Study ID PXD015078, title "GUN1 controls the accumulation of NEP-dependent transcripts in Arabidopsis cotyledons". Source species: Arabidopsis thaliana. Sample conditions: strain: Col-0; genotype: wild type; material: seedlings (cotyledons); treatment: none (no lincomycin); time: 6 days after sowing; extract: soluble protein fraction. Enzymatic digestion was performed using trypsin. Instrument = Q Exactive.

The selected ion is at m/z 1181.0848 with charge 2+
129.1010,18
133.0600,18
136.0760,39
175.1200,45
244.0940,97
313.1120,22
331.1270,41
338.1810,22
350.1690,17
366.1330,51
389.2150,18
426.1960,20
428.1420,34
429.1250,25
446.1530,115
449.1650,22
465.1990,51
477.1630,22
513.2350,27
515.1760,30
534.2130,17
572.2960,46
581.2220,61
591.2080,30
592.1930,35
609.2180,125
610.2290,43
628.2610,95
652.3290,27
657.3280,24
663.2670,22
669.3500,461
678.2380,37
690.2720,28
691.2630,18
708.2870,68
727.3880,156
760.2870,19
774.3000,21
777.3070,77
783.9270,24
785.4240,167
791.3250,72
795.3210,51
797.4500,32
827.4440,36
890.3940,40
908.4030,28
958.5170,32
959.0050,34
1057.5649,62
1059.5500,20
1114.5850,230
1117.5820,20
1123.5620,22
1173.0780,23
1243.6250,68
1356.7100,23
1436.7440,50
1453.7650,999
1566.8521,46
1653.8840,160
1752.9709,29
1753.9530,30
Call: DQSDYVSIPIEGPYKPPHYR
Conf.: near certain, 99%
Competing matches: none found
Modifications: none
Chemical formula: C108H157N27O33
Theoretical neutral mass: 2360.1437 Da
Share of listed intensity explained: 82%
Backbone bonds with an ion: 17 of 19
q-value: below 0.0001
Ion assignments:
129.1010,18 = unassigned
133.0600,18 = unassigned
136.0760,39 = immonium Y
175.1200,45 = y1+
244.0940,97 = b2+
313.1120,22 = b3-H2O+
331.1270,41 = b3+
338.1810,22 = y2+
350.1690,17 = unassigned
366.1330,51 = int SDY
389.2150,18 = unassigned
426.1960,20 = unassigned
428.1420,34 = b4-H2O+
429.1250,25 = b4-NH3+
446.1530,115 = b4+
449.1650,22 = unassigned
465.1990,51 = int SDYV
477.1630,22 = unassigned
513.2350,27 = unassigned
515.1760,30 = unassigned
534.2130,17 = unassigned
572.2960,46 = y4+
581.2220,61 = a5+
591.2080,30 = b5-H2O+
592.1930,35 = b5-NH3+
609.2180,125 = b5+
610.2290,43 = unassigned
628.2610,95 = unassigned
652.3290,27 = y5-NH3+
657.3280,24 = int PIEGPY
663.2670,22 = unassigned
669.3500,461 = y5+
678.2380,37 = unassigned
690.2720,28 = b6-H2O+
691.2630,18 = b6-NH3+
708.2870,68 = b6+
727.3880,156 = y12++
760.2870,19 = unassigned
774.3000,21 = unassigned
777.3070,77 = b7-H2O+
783.9270,24 = y13++
785.4240,167 = unassigned
791.3250,72 = unassigned
795.3210,51 = b7+
797.4500,32 = y6+
827.4440,36 = y14++
890.3940,40 = b8-H2O+
908.4030,28 = b8+
958.5170,32 = y16++
959.0050,34 = unassigned
1057.5649,62 = y8+
1059.5500,20 = y18++
1114.5850,230 = y9+
1117.5820,20 = unassigned
1123.5620,22 = y19++
1173.0780,23 = unassigned
1243.6250,68 = y10+
1356.7100,23 = y11+
1436.7440,50 = y12-NH3+
1453.7650,999 = y12+
1566.8521,46 = y13+
1653.8840,160 = y14+
1752.9709,29 = y15+
1753.9530,30 = unassigned